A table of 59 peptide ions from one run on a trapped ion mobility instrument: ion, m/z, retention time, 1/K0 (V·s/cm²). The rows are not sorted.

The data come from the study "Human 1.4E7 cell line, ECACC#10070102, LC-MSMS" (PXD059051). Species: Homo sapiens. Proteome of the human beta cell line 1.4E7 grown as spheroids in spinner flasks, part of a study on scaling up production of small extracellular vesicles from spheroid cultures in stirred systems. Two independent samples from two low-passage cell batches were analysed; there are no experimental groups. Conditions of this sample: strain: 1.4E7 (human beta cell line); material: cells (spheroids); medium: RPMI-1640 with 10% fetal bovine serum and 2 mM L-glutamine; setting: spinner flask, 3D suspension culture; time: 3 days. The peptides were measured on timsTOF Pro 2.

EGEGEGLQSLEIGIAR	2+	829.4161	32.7	1.030
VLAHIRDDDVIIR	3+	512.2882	18.7	0.821
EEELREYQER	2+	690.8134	9.4	0.959
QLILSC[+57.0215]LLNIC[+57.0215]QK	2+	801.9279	41.0	1.071
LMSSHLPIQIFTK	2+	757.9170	32.7	1.079
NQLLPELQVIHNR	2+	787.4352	29.9	1.075
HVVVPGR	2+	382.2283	6.8	0.807
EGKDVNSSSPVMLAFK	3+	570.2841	26.7	0.894
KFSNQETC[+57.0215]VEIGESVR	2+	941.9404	17.1	1.108
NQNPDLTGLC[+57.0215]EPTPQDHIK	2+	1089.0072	20.4	1.201
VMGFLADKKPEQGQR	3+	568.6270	14.1	0.853
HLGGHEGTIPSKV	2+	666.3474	9.3	0.966
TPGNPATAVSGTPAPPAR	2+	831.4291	15.1	1.095
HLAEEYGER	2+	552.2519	7.3	0.874
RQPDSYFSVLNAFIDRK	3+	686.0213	38.1	0.940
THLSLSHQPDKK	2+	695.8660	5.5	0.958
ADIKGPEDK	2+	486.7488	5.5	0.806
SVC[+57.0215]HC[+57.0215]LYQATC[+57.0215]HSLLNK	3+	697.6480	19.2	0.927
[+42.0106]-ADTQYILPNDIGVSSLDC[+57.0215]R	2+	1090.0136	39.0	1.216
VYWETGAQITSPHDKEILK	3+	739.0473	23.5	0.990
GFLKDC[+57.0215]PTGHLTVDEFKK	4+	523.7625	21.2	0.808
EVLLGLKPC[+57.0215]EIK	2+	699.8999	26.6	1.037
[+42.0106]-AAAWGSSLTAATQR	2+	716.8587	33.3	1.048
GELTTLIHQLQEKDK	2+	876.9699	31.4	1.167
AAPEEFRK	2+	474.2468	6.6	0.803
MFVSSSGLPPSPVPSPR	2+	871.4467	29.6	1.067
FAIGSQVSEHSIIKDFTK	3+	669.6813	29.9	0.935
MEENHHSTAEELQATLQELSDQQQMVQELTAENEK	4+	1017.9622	40.3	0.900
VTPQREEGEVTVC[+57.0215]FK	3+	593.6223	17.4	0.867
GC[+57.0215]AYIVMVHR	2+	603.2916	18.5	0.934
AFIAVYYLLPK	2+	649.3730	41.9	0.998
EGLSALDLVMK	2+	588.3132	36.4	0.881
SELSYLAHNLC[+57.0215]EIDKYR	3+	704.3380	33.0	0.939
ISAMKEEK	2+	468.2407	5.2	0.822
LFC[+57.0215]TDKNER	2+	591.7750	7.7	0.921
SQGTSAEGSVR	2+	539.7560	9.3	0.836
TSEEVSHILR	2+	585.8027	13.6	0.923
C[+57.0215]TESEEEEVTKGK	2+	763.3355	6.9	1.011
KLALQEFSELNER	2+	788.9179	27.6	1.050
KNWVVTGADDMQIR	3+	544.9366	24.0	0.784
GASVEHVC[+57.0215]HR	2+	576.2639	4.6	0.865
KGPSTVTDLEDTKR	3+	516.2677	9.8	0.776
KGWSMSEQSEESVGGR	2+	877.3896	14.0	1.052
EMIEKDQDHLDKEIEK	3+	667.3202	11.6	0.911
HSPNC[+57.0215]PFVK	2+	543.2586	8.8	0.865
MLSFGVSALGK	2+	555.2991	32.1	0.874
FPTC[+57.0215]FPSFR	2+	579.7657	32.3	0.869
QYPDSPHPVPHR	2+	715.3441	7.9	0.973
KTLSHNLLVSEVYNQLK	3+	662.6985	29.4	0.886
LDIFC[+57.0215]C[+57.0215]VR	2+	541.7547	30.5	0.840
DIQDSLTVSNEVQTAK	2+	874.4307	23.7	1.088
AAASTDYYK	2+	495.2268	8.5	0.817
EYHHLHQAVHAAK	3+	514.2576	4.7	0.769
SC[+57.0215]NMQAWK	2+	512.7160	12.5	0.814
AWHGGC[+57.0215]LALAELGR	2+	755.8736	28.5	1.022
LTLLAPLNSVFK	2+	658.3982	41.5	0.952
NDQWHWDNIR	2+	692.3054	23.4	0.965
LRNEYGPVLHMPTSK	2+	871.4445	18.8	1.089
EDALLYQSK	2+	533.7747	22.1	0.829